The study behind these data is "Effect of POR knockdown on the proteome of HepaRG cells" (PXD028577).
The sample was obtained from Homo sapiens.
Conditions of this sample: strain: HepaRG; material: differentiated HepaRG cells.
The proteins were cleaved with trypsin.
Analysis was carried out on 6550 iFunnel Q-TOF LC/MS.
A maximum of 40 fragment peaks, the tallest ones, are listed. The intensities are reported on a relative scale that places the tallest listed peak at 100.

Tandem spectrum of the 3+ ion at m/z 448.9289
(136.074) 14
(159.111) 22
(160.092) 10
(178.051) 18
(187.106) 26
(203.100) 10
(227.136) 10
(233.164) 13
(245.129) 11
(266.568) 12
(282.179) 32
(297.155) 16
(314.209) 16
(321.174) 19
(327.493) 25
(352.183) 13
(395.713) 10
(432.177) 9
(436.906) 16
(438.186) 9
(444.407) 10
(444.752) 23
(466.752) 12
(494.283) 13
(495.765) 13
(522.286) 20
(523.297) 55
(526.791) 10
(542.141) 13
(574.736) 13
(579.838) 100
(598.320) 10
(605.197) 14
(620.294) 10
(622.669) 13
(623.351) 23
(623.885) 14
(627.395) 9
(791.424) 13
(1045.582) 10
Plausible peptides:
* VSILAAIDEASKK 90%
PTMs: none
Elemental formula: C59H105N15O20
Calculated monoisotopic mass: 1343.7660 Da
Mass error: -0.9 ppm
Matched intensity: 41%
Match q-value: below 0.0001
Protein match: Apolipoprotein A-I (APOA1, P15497)
Neutral mass: 1343.765 Da
Marked peaks: y(11)++ 579.838, y(10)++ 523.297, b(3)-H2O 282.179, b(2) 187.106, y(12)++ 623.351, a(2) 159.111, y(9)++ 466.752, y(10) 1045.582, y(7)++ 395.713